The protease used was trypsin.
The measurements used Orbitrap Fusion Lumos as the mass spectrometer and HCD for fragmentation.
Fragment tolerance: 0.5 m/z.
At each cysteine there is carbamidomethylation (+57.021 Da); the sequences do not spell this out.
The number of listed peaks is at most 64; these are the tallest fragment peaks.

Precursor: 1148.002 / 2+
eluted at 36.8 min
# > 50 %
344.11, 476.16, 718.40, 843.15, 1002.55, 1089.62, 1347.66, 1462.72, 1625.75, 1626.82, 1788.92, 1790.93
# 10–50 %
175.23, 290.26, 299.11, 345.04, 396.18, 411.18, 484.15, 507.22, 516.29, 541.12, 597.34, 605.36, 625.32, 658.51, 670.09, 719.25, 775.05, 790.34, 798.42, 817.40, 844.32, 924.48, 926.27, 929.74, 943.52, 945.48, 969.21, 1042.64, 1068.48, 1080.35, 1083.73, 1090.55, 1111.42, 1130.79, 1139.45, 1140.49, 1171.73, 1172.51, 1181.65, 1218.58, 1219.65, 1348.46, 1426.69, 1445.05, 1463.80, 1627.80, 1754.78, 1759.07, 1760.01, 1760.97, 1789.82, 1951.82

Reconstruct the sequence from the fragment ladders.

Precursor at m/z 1148.002 and 2+, hence neutral mass 2293.989 Da.

y ladder, read from the C-terminal end, beginning with water plus a proton (19.018):
y1 175.23: +156.21 = R
y2 290.26: +115.03 = D
y ion 476.16: +185.90 = a gap that could be W, or A + D, or E + G, or S + V
y ion 605.36: +129.20 = E
y ion 718.40: +113.04 = L/I
y ion 817.40: +99.00 = V
y ion 945.48: +128.08 = K/Q
y ion 1002.55: +57.07 = G
y ion 1089.62: +87.07 = S
y ion 1218.58: +128.96 = E
y ion 1347.66: +129.08 = E
y ion 1462.72: +115.06 = D
y ion 1625.75: +163.03 = Y
y ion 1788.92: +163.17 = Y
y ion 1951.82: +162.90 = Y
The whole peptide (MH+) lies 343.18 above the last y ion, matching residues left unassigned

The b ladder begins at 1.007 (a proton) and is read from the N-terminus:
b ion 344.11: +343.10 = residues left unassigned
b ion 507.22: +163.11 = Y

Together the steps give [343.10 Da]YYYDEESG(K/Q)VLE[185.90 Da]DR, with each open stretch written as its mass. Mass does not tell L from I, so L stands for either.

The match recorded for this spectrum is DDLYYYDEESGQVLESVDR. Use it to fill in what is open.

343.10 Da is DDL, whose residues add up to 343.138.
185.90 Da is SV, whose residues add up to 186.100.
Its calculated mass is 2293.986 Da, and the precursor gives 2293.989.

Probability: 99%
Ion assignments: 175.23 y1+; 290.26 y2+; 476.16 y4+; 605.36 y5+; 718.40 y6+; 817.40 y7+; 945.48 y8+; 1002.55 y9+; 1089.62 y10+; 1218.58 y11+; 1347.66 y12+; 1462.72 y13+; 1625.75 y14+; 1788.92 y15+; 1951.82 y16+; 344.11 b3+; 507.22 b4+; 719.25 y6+ iso1; 1090.55 y10+ iso1; 1219.65 y11+ iso1; 1348.46 y12+ iso1; 1463.80 y13+ iso1; 1626.82 y14+ iso1; 1789.82 y15+ iso1